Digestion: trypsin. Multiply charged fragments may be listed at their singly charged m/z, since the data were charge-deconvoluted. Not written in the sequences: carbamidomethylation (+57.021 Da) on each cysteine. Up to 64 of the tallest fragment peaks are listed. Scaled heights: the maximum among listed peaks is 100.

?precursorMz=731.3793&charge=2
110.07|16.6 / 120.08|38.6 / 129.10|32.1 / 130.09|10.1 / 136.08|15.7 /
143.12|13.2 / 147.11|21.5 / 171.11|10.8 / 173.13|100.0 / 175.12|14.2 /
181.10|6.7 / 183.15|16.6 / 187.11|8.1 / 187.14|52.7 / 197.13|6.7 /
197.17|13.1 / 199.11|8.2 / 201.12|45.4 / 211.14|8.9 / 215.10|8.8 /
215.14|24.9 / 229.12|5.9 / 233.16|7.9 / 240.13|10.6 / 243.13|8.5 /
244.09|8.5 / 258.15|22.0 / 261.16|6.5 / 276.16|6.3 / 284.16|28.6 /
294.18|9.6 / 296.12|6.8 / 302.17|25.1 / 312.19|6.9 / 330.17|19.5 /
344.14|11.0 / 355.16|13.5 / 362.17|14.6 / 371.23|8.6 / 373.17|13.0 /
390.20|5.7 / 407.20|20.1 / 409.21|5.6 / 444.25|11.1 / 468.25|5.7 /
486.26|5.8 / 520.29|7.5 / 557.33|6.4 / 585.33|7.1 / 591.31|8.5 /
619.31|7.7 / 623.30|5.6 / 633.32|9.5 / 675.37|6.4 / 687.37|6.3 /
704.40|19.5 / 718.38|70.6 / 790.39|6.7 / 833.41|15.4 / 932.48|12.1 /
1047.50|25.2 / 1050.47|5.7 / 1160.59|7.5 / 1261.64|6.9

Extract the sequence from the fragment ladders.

The 2+ precursor ion, m/z 731.3793, has neutral mass 1460.744 Da.

y series, read from the C-terminus, starting from water plus a proton (19.018):
y1 147.11: +128.09 = K
y2 276.16: +129.05 = E
y3 407.20: +131.04 = M
y? 718.38: +311.18 = a gap, left open
y? 833.41: +115.03 = D
y? 932.48: +99.07 = V
y? 1047.50: +115.02 = D
y? 1160.59: +113.09 = L/I
y? 1261.64: +101.05 = T
Going from the last y ion to the whole peptide (MH+): 200.11 = possibly L/I + S, or T + V

In the b series, reading runs from the N-terminus and begins at a proton (1.007):
b2 201.12: +200.11 = possibly L/I + S, or T + V
b3 302.17: +101.05 = T

These singly charged ions give only part of the sequence: (200.11 Da)TLDVD(311.18 Da)MEK. Read L as L or I.

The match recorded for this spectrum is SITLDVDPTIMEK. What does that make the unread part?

200.11 = SI (calculated 200.116)
311.18 = PTI (calculated 311.185)
Whole peptide: calculated 1460.743 Da, measured 1460.744.

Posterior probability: 99%
Interpreted peaks:
mz,ion
173.13,a2
718.38,y6
187.14,internal-IT-CO
201.12,b2
129.10,y1-H2O
284.16,b3-H2O
1047.50,y9
302.17,b3
215.14,internal-IT
258.15,y2-H2O
147.11,y1
407.20,y3
330.17,internal-TLD
833.41,y7
932.48,y8
171.11,internal-PT-CO
130.09,y1-NH3
294.18,internal-PTI-H2O
215.10,internal-DV
199.11,internal-PT
187.11,internal-DV-CO
1160.59,y10
1261.64,y11
312.19,internal-PTI
181.10,internal-PT-H2O
197.13,internal-IT-H2O
276.16,y2
229.12,internal-LD